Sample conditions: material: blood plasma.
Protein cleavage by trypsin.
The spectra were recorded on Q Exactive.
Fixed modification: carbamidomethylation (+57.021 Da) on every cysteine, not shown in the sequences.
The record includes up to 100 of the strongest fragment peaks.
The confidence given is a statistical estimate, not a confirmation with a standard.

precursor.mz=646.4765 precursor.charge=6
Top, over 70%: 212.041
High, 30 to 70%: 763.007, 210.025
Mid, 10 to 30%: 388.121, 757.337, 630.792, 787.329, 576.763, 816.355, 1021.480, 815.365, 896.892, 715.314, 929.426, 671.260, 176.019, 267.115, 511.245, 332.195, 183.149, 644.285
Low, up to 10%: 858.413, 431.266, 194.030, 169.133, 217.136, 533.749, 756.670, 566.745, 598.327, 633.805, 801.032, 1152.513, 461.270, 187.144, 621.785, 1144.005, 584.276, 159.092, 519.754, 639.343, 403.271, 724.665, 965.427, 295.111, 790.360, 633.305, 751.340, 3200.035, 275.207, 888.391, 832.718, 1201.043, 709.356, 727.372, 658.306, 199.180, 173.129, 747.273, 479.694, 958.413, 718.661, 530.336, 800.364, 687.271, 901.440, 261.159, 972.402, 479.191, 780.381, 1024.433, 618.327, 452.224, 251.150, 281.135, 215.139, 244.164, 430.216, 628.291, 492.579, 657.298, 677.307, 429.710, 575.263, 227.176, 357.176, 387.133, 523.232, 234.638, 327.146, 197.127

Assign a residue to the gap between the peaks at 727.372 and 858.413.
The residue mass of methionine (M) is 131.040, which matches the gap of 131.041.

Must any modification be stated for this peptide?
None.

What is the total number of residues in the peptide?
31 residues.

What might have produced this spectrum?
{"CLRPCEIHTFDAEYHLQDLPLIMYMEHGEKK": "99%"}

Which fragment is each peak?
576.763	y9^2
816.355	b6
1021.480	y8
815.365	b13^2
896.892	b14^2
715.314	b11^2
929.426	b7
511.245	y8^2
858.413	y7
533.749	b8^2
598.327	y5
633.805	y10^2+i
1152.513	y9
461.270	y4
584.276	b9^2
965.427	b15^2
633.305	y10^2
275.207	y2
888.391	b14-17^2
832.718	b20^3
709.356	y6-18
727.372	y6
800.364	b19^3
901.440	a7
618.327	PLIMY internal
452.224	HGEK internal
430.216	b3
492.579	y12^3
429.710	y7^2
575.263	b9-18^2
357.176	LQD internal
387.133	PCE internal

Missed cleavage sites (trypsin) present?
1 missed, following K30.

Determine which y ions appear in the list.
y2, y4, y5, y6, y7, y8, y9, y10 and y12.

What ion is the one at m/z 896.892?
m/z 896.892 corresponds to b14^2, i.e. the first 14 residues (CLRPCEIHTFDAEY), charge 2+.